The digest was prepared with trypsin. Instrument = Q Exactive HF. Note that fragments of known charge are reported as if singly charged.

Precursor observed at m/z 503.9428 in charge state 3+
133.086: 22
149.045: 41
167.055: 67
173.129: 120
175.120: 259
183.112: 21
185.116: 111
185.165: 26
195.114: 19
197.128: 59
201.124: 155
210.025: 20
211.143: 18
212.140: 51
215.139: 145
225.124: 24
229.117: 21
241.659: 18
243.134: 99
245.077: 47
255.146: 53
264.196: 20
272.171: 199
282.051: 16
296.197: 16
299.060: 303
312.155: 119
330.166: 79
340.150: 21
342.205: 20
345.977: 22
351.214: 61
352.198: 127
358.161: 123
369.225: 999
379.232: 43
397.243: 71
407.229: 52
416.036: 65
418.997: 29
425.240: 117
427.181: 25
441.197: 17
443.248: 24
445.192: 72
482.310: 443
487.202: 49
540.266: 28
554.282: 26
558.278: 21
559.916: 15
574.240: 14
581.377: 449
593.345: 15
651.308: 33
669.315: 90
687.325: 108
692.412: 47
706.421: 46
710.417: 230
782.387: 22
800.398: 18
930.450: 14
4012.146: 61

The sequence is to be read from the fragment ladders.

The 3+ precursor at m/z 503.9428 corresponds to a neutral mass of 1508.807 Da.

Beginning at water plus a proton (19.018), read the y ions from the C-terminus:
y1 175.120: +156.102 = R
y2 272.171: +97.051 = P
y3 369.225: +97.054 = P
y4 482.310: +113.085 = L/I
y5 581.377: +99.067 = V
y6 710.417: +129.040 = E
Difference between MH+ and the last y ion: 799.40 = a gap (residues unknown)

b fragments, read from the N-terminus, starting with one proton (1.007):
b2 243.134: +242.127 = tentatively E + L/I, or K + N, order unknown
b3 330.166: +87.032 = S
b4 443.248: +113.082 = L/I
b6 687.325: +244.077 = tentatively D + E, or M(+15.99) + P, order unknown
b7 800.398: +113.073 = L/I

These singly charged ions give only part of the sequence: {242.127}SL{244.077}LEVLPPR. Mass does not tell L from I, so L stands for either.

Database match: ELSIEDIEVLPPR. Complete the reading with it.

EL weighs 242.127, for the gap of 242.127.
ED weighs 244.070, for the gap of 244.077.
Whole peptide: calculated 1508.809 Da, measured 1508.807.

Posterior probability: 99%
Peak identities: {"LS-CO internal": 173.13, "y1": 175.12, "LS-H2O internal": 183.11, "y3++": 185.12, "PP internal": 195.11, "LS internal": 201.12, "LP internal": 211.14, "a2": 215.14, "b2-H2O": 225.12, "DI internal": 229.12, "y4++": 241.66, "b2": 243.13, "ED internal": 245.08, "y2-NH3": 255.15, "y2": 272.17, "b3-H2O": 312.16, "b3": 330.17, "IED-H2O internal": 340.15, "IEV internal": 342.21, "y3-H2O": 351.21, "y3-NH3": 352.20, "IED internal": 358.16, "y3": 369.23, "b4-H2O": 425.24, "b4": 443.25, "SIED internal": 445.19, "y4": 482.31, "EDIE internal": 487.20, "b5-H2O": 554.28, "y5": 581.38, "b6-H2O": 669.32, "b6": 687.33, "y6-H2O": 692.41, "y6": 710.42, "b7-H2O": 782.39, "b7": 800.40}